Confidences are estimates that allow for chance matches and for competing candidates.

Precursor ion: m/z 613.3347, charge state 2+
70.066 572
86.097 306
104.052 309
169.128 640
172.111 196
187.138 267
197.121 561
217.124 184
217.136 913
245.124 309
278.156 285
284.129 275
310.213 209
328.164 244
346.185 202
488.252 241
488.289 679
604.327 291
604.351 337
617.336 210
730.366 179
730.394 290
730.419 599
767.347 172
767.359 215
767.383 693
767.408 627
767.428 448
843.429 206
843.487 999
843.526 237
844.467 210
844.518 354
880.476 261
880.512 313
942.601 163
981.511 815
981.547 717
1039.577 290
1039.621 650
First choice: ADPVILEPIMK, high
Chemical formula: C56H96N12O16S
Monoisotopic mass: 1224.6788 Da
Error: -19.5 ppm
Cleavages seen: 7 of 10
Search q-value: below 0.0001
From protein: Elongation factor G (fusA, A5VLK8)
Protein positions: 597-607
Protein's organism: Limosilactobacillus reuteri
Measured neutral mass: 1224.655 Da
Residues the ladder does not order: A1-D2, P8-I9, M10-K11
Ions assigned: 70.07 = immonium P; 86.10 = immonium L/I; 104.05 = immonium M; 278.16 = y2; 284.13 = b3; 310.21 = int. PVI; 488.29 = y4; 604.35 = parent-H2O(2+); 617.34 = y5; 730.42 = y6; 843.49 = y7; 942.60 = y8; 1039.62 = y9

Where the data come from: Sample details: organism: Lactobacillus reuteri; strain: ATCC 23272; material: cell pellet; time: 60 h growth; medium: MRS broth, anaerobic. Protease: trypsin. Acquired on TripleTOF 5600.